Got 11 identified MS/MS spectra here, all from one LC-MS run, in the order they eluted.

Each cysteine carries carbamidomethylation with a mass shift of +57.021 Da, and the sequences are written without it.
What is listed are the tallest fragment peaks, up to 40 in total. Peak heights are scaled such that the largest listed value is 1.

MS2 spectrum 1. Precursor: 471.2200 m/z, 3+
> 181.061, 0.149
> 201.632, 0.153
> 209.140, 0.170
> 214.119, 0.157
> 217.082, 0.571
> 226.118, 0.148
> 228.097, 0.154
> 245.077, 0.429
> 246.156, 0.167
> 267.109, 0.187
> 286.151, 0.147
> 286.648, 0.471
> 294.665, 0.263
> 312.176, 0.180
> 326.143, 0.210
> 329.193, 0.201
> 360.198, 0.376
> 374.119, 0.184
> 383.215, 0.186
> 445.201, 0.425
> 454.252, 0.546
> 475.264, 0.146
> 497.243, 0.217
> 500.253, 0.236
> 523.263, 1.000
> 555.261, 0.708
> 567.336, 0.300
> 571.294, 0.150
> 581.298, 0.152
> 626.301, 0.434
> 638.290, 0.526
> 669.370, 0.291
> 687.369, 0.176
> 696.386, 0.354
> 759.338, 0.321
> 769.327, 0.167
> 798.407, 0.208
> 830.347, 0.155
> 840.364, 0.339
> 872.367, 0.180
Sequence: RGRSDAMDYGQR (90%)
Fragment assignments: y2-NH3+ (286.151) | b5++ (286.648) | y3+ (360.198) | b8++ (445.201) | y4+ (523.263) | b5-NH3+ (555.261) | b6-NH3+ (626.301) | y5+ (638.290) | y6+ (769.327) | y7+ (840.364) | b8-NH3+ (872.367)

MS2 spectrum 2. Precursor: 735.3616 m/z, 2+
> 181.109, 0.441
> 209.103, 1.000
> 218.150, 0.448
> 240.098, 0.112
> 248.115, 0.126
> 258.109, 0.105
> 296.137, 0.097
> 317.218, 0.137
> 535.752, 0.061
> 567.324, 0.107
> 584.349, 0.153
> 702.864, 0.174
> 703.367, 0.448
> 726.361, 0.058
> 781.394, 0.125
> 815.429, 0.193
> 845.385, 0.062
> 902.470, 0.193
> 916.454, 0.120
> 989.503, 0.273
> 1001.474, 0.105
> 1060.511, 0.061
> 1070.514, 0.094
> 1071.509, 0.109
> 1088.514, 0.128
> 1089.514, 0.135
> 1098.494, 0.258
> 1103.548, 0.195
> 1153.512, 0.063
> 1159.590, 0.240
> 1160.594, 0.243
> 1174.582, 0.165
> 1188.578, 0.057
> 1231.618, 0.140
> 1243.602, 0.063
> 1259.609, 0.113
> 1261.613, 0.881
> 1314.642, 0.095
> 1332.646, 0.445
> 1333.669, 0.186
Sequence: HASANSSSGSPLQAR (99%)
Fragment assignments: a2+ (181.109) | b2+ (209.103) | b3+ (296.137) | y5-NH3+ (567.324) | y5+ (584.349) | p-H2O++ (726.361) | y8+ (815.429) | y9+ (902.470) | y10+ (989.503) | y11+ (1103.548) | y12+ (1174.582) | y13-H2O+ (1243.602) | y13+ (1261.613) | y14-H2O+ (1314.642) | y14+ (1332.646)

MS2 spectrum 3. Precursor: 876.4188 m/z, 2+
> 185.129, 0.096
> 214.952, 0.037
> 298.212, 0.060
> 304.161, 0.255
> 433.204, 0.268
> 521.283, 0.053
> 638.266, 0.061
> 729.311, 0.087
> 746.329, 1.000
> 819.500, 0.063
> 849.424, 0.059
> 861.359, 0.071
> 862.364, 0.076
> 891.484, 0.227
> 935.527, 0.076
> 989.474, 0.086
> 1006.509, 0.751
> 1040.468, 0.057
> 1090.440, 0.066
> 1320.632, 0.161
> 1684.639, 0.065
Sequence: ALLAHRNDDPTDEER (99%)
Fragment assignments: b2+ (185.129) | b3+ (298.212) | y2+ (304.161) | y3+ (433.204) | y6-NH3+ (729.311) | y6+ (746.329) | y7+ (861.359) | y7+ iso1 (862.364) | b8+ (891.484) | b9-NH3+ (989.474) | b9+ (1006.509) | y9+ (1090.440)

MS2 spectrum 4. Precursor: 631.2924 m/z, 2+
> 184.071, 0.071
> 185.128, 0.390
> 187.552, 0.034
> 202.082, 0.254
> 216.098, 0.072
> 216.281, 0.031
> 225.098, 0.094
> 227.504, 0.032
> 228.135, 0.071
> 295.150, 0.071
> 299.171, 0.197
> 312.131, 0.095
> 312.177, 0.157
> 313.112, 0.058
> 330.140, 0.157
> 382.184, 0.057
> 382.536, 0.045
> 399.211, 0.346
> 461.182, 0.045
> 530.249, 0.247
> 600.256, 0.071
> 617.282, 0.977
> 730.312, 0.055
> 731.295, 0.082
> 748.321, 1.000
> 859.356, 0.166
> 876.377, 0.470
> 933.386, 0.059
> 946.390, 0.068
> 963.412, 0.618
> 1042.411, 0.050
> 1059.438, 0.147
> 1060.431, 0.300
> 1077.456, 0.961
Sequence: AINSQMSMSHR (99%)
Fragment assignments: internal-NS-H2O (184.071) | b2+ (185.128) | internal-NS (202.082) | internal-SQ (216.098) | internal-SH (225.098) | internal-IN (228.135) | y2-NH3+ (295.150) | b3+ (299.171) | internal-NSQ-H2O (312.131) | y2+ (312.177) | internal-NSQ (330.140) | y3-NH3+ (382.184) | y3+ (399.211) | internal-NSQM (461.182) | y4+ (530.249) | y5-NH3+ (600.256) | y5+ (617.282) | y6-H2O+ (730.312) | y6-NH3+ (731.295) | y6+ (748.321) | y7-NH3+ (859.356) | y7+ (876.377) | b9-NH3+ (933.386) | y8-NH3+ (946.390) | y8+ (963.412) | y9-H2O+ (1059.438) | y9-NH3+ (1060.431) | y9+ (1077.456)

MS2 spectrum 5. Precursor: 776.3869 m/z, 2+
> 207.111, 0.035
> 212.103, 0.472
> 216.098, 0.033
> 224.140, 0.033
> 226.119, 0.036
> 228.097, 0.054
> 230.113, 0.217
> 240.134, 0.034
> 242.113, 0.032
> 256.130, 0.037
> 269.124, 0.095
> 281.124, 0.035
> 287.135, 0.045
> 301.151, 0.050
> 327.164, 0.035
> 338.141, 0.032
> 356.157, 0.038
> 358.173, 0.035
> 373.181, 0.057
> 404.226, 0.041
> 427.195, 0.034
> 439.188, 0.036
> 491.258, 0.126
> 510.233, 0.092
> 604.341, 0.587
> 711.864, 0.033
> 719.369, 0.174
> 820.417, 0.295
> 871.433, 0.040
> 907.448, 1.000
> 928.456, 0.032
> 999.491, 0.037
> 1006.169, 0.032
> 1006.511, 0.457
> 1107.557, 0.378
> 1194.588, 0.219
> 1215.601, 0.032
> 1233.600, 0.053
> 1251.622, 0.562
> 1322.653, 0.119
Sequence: ASAAGSTVSTDLSASAR (99%)
Fragment assignments: b3-H2O+ (212.103) | internal-AGS (216.098) | b3+ (230.113) | internal-SAAG (287.135) | b4+ (301.151) | b5+ (358.173) | y4+ (404.226) | b6-H2O+ (427.195) | y5+ (491.258) | y6+ (604.341) | y7+ (719.369) | y8+ (820.417) | y9+ (907.448) | y10+ (1006.511) | y11+ (1107.557) | y12+ (1194.588) | y13-H2O+ (1233.600) | y13+ (1251.622) | y14+ (1322.653)

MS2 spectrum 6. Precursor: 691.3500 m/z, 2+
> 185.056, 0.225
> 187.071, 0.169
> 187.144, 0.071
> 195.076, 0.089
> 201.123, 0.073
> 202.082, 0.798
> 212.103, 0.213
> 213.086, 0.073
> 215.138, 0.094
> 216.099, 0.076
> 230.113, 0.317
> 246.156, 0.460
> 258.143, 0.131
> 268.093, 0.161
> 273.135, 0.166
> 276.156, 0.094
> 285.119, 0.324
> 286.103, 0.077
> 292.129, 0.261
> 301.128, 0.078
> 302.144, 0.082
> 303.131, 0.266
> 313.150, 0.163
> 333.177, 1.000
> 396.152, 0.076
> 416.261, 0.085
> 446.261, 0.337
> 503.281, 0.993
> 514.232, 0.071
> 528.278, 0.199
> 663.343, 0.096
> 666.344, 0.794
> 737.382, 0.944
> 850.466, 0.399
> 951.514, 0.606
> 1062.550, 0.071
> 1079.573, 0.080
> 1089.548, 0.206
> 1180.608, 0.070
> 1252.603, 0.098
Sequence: SNTQTIAYGIGEK (99%)
Fragment assignments: b2-NH3+ (185.056) | internal-GE (187.071) | internal-TI-CO (187.144) | b2+ (202.082) | internal-TQ-H2O (212.103) | internal-TI (215.138) | internal-NT (216.099) | internal-TQ (230.113) | y2-H2O+ (258.143) | y2+ (276.156) | b3-H2O+ (285.119) | b3-NH3+ (286.103) | internal-AYG (292.129) | b3+ (303.131) | y3+ (333.177) | y4+ (446.261) | y5+ (503.281) | y6+ (666.344) | y7+ (737.382) | y8+ (850.466) | y9+ (951.514) | y10-NH3+ (1062.550) | y10+ (1079.573)

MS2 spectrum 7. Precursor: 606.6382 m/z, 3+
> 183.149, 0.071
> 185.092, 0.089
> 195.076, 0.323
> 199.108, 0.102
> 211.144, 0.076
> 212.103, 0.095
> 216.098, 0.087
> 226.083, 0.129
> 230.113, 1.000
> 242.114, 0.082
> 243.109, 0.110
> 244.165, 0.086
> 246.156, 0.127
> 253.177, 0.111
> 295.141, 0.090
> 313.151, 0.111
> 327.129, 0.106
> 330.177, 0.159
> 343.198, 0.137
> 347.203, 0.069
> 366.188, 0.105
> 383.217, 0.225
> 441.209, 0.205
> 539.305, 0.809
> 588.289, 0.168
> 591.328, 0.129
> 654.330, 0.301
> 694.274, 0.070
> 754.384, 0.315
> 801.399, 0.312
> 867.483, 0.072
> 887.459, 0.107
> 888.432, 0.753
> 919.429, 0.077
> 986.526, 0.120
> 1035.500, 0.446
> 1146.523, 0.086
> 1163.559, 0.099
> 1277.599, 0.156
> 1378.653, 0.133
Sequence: TQLPTNQFSFDGVHAR (99%)
Fragment assignments: internal-LP-CO (183.149) | internal-PT (199.108) | internal-LP (211.144) | b2-H2O+ (212.103) | internal-TN (216.098) | b2+ (230.113) | internal-NQ (243.109) | y2+ (246.156) | internal-PTN-H2O (295.141) | internal-PTN (313.151) | b3+ (343.198) | y3-NH3+ (366.188) | y3+ (383.217) | internal-PTNQ (441.209) | y5+ (539.305) | y6+ (654.330) | y7+ (801.399) | y8+ (888.432) | y9+ (1035.500) | y10-NH3+ (1146.523) | y10+ (1163.559) | y11+ (1277.599) | y12+ (1378.653)

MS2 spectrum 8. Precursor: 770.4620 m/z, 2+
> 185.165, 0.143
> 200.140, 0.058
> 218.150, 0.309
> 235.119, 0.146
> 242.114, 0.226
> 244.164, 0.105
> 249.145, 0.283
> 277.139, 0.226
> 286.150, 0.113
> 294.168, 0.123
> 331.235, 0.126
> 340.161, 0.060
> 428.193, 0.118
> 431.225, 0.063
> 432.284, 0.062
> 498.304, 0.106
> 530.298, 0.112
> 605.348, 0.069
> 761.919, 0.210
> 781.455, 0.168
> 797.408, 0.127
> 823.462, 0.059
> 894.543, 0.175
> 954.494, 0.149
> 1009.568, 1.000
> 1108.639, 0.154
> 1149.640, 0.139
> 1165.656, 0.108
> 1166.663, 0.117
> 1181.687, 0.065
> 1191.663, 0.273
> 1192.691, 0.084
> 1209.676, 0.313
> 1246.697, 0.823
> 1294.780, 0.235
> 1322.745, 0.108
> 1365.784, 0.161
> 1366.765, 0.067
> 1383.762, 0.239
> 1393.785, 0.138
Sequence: IVERPSVLDVTLAK (99%)
Fragment assignments: a2+ (185.165) | y2-H2O+ (200.140) | y2+ (218.150) | internal-ER (286.150) | y3+ (331.235) | y4+ (432.284) | b4+ (498.304) | b11++ (605.348) | b7+ (781.455) | b8+ (894.543) | b9+ (1009.568) | b10+ (1108.639) | y11-NH3+ (1181.687) | b11-H2O+ (1191.663) | b11+ (1209.676)
Probably mixed in: RHPGYLVMLVAQR [z=2] - b2+ (294.168) | b7+ (823.462) | b8+ (954.494) | y10+ (1149.640) | y11+ (1246.697) | y12+ (1383.762)

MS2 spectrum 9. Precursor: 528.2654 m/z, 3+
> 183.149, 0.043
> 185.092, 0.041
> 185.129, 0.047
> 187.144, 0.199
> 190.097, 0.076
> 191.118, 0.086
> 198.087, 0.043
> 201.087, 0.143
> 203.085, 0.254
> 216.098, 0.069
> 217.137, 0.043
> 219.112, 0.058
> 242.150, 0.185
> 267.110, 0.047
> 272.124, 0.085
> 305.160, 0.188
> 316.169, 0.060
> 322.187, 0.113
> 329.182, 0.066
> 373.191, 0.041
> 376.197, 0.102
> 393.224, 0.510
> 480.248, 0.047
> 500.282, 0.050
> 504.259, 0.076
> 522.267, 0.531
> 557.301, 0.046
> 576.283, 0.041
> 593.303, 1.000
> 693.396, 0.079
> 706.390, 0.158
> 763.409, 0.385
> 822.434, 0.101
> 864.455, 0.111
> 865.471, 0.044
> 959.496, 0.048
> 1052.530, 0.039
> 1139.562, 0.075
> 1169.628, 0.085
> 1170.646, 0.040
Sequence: AMLQSSTTGLAEAFR (90%)
Fragment assignments: internal-LA (185.129) | internal-AF-CO (191.118) | internal-QS-H2O (198.087) | internal-AE (201.087) | b2+ (203.085) | internal-QS (216.098) | internal-AF (219.112) | internal-LQ (242.150) | internal-AEA (272.124) | y2-NH3+ (305.160) | b3+ (316.169) | y2+ (322.187) | internal-LQS (329.182) | internal-MLQ (373.191) | y3-NH3+ (376.197) | y3+ (393.224) | y4-H2O+ (504.259) | y4+ (522.267) | y5-NH3+ (576.283) | y5+ (593.303) | y6+ (706.390) | y7+ (763.409) | y8+ (864.455) | y10+ (1052.530) | y11+ (1139.562)

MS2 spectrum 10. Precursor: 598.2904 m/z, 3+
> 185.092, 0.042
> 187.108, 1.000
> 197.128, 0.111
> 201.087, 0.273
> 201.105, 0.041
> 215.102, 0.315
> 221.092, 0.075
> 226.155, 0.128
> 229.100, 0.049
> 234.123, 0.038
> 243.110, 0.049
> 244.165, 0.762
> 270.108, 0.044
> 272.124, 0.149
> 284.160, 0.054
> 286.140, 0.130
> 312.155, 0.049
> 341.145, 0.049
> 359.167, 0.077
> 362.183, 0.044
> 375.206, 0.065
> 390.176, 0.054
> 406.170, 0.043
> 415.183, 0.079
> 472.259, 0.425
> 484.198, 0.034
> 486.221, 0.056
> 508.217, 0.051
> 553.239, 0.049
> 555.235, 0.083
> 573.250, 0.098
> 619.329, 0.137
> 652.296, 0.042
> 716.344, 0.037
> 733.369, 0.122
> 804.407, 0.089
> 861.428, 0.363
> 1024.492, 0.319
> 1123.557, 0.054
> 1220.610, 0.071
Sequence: DVAEASPVYGANFPMPK (99%)
Fragment assignments: internal-SP (185.092) | a2+ (187.108) | internal-PV (197.128) | internal-AE (201.087) | internal-PM-CO (201.105) | b2+ (215.102) | internal-YG (221.092) | y2-H2O+ (226.155) | internal-PM (229.100) | internal-GAN (243.110) | y2+ (244.165) | internal-AEA (272.124) | internal-SPV (284.160) | b3+ (286.140) | y3+ (375.206) | internal-GANF (390.176) | internal-YGAN (406.170) | b4+ (415.183) | y4+ (472.259) | b5+ (486.221) | b6-H2O+ (555.235) | b6+ (573.250) | y5+ (619.329) | b7-H2O+ (652.296) | y6-NH3+ (716.344) | y6+ (733.369) | y7+ (804.407) | y8+ (861.428) | y9+ (1024.492) | y10+ (1123.557) | y11+ (1220.610)

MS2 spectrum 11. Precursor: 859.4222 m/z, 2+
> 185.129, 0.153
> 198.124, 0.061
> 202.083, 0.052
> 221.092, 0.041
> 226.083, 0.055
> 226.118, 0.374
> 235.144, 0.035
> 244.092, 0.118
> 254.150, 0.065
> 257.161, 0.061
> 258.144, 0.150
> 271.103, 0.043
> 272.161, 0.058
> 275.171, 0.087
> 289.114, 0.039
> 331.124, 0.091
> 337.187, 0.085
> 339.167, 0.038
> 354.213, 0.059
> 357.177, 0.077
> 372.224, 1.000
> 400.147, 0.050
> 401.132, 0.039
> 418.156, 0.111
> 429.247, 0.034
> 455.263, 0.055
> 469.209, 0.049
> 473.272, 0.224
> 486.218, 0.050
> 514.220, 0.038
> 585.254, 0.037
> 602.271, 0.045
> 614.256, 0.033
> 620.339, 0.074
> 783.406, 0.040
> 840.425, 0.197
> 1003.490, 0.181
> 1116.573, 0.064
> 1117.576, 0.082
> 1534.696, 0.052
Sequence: AISSNELYGYFTPQK (99%)
Fragment assignments: b2+ (185.129) | internal-PQ-CO (198.124) | internal-SN (202.083) | internal-YG (221.092) | internal-NE-H2O (226.083) | internal-PQ (226.118) | internal-NE (244.092) | b3-H2O+ (254.150) | y2-H2O+ (257.161) | y2-NH3+ (258.144) | internal-SSN-H2O (271.103) | b3+ (272.161) | y2+ (275.171) | internal-SSN (289.114) | internal-SNE (331.124) | internal-NEL-H2O (339.167) | y3-H2O+ (354.213) | internal-NEL (357.177) | y3+ (372.224) | internal-SSNE (418.156) | y4-H2O+ (455.263) | internal-GYFT (469.209) | y4+ (473.272) | b6-NH3+ (585.254) | y5+ (620.339) | y6+ (783.406) | y7+ (840.425) | y8+ (1003.490) | y9+ (1116.573) | y9+ iso1 (1117.576)

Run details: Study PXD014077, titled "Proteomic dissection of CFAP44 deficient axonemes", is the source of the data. Taxon: Leishmania mexicana MHOM/GT/2001/U1103. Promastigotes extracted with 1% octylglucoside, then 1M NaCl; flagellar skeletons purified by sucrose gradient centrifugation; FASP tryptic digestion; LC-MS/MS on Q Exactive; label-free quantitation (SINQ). Conditions of this sample: strain: MHOM/GT/2001/U1103 Cas9 T7; material: flagellar skeletons (axonemes) of promastigotes; genotype: parental (Cas9 T7); extract: detergent- and salt-insoluble flagellar skeleton fraction. The proteins underwent trypsin digestion. Instrument used: Q Exactive. Fragmentation used: HCD.